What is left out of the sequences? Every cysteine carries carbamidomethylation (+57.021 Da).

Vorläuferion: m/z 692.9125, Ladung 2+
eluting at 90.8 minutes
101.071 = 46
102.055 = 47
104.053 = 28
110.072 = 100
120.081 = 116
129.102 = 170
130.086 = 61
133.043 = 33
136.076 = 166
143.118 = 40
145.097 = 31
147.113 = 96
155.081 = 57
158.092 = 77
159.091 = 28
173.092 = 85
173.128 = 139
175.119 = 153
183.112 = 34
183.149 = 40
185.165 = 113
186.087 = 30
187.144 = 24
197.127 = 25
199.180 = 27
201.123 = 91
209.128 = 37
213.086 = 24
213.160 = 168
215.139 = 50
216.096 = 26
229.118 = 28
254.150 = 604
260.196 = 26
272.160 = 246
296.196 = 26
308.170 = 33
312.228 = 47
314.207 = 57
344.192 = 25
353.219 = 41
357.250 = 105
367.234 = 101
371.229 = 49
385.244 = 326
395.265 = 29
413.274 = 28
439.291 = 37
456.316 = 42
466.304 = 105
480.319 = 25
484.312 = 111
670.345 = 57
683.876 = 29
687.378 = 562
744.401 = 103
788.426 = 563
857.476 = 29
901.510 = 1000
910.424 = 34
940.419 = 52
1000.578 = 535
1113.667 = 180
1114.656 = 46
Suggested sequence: ATVLVITPSNTLR (confidence 99%)
Formula: C61H109N17O19
Calculated monoisotopic mass: 1383.8086 Da
Precursor error: +1.4 ppm
Explained intensity: 78%
Organism: Mus musculus
Neutral mass: 1383.810 Da
Residues the ladder does not order: A1-T2, P8-L12
Interpreted peaks:
101.071 = 46 ?
102.055 = 47 ?
104.053 = 28 ?
110.072 = 100 ?
120.081 = 116 ?
129.102 = 170 ?
130.086 = 61 ?
133.043 = 33 ?
136.076 = 166 ?
143.118 = 40 ?
145.097 = 31 a2
147.113 = 96 ?
155.081 = 57 b2-H2O
158.092 = 77 y1-NH3
159.091 = 28 ?
173.092 = 85 b2
173.128 = 139 internal TV-CO
175.119 = 153 y1
183.112 = 34 internal TV-H2O
183.149 = 40 ?
185.165 = 113 internal VL-CO
186.087 = 30 ?
187.144 = 24 internal IT-CO
197.127 = 25 internal IT-H2O
199.180 = 27 ?
201.123 = 91 internal TV
209.128 = 37 ?
213.086 = 24 ?
213.160 = 168 internal VL
215.139 = 50 internal IT
216.096 = 26 internal NT
229.118 = 28 ?
254.150 = 604 b3-H2O
260.196 = 26 ?
272.160 = 246 b3
296.196 = 26 internal TVL-H2O
308.170 = 33 ?
312.228 = 47 internal VLV
314.207 = 57 internal TVL
344.192 = 25 y6++
353.219 = 41 ?
357.250 = 105 a4
367.234 = 101 b4-H2O
371.229 = 49 ?
385.244 = 326 b4
395.265 = 29 ?
413.274 = 28 internal TVLV
439.291 = 37 ?
456.316 = 42 a5
466.304 = 105 b5-H2O
480.319 = 25 ?
484.312 = 111 b5
670.345 = 57 y6-NH3
683.876 = 29 ?
687.378 = 562 y6
744.401 = 103 ?
788.426 = 563 y7
857.476 = 29 ?
901.510 = 1000 y8
910.424 = 34 ?
940.419 = 52 ?
1000.578 = 535 y9
1113.667 = 180 y10
1114.656 = 46 ?

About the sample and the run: Taxon: Mus musculus. The sample: genotype: wild type; material: bladder; extract: integral membrane fraction (carbonate-extracted); time: adult. Digested with trypsin.